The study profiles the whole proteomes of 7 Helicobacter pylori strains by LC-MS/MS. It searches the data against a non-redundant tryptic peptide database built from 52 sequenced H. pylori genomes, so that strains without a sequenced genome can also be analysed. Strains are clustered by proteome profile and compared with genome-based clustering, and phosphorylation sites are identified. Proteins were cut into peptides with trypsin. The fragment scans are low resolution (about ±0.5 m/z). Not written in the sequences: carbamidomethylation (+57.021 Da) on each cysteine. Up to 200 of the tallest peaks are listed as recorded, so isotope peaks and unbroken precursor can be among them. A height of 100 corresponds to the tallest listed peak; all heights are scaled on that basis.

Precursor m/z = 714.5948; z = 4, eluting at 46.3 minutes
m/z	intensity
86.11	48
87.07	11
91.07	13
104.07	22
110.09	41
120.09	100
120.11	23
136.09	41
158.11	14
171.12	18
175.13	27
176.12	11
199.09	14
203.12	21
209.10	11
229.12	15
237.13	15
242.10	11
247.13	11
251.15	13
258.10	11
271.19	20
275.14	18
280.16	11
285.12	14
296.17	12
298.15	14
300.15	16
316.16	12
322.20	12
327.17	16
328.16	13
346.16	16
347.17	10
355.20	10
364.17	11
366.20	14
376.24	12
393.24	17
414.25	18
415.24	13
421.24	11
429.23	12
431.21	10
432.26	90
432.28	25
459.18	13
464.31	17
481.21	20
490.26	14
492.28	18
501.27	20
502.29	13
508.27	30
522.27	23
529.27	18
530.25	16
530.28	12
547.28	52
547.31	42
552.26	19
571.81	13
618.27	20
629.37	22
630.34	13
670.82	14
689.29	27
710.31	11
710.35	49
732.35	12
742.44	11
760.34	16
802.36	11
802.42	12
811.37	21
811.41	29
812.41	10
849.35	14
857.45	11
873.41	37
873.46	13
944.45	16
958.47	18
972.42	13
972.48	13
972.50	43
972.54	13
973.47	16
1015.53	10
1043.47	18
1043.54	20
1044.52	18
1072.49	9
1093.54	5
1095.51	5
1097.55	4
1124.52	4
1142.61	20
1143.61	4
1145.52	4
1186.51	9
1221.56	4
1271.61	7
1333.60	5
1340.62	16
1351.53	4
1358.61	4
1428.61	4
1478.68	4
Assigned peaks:
- y1, 175.13
- y4, 432.26
- y5, 547.28
- y6, 710.35
- y7, 811.41
- y8, 958.47
- y9, 1072.49
- b2, 171.12
- b4, 355.20
- b5, 492.28
- b6, 629.37
- b7, 742.44
- b8 2+, 429.23
- b9, 972.50
- b10, 1043.54
- b10 2+, 522.27
- b11, 1142.61
- b11 2+, 571.81
- b12, 1271.61
- b13, 1358.61
- y1-NH3, 158.11
- y2-NH3, 271.19
- y4-H2O, 414.25
- y5-H2O, 529.27
- y10-NH3, 1186.51
- y11-NH3, 1333.60
- b11-H2O, 1124.52
- b13-H2O 2+, 670.82
- a5, 464.31
- a10, 1015.53
- b8 or y14 2+, 857.45
- immonium L/I, 86.11
- immonium M, 104.07
- immonium H, 110.09
- immonium F, 120.09
- immonium Y, 136.09
- y7 M+1, 812.41
- b11 M+1, 1143.61
Candidates, best first:
1. VAIAHHLDDAVESFFMNFTYN(deam)GSLR (prob. 99%)
PTMs: deamidation on N21
Monoisotopic mass: 2854.3385 Da
Precursor error: +4.1 ppm
Explained intensity: 47%
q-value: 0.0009
Observed mass: 2854.350 Da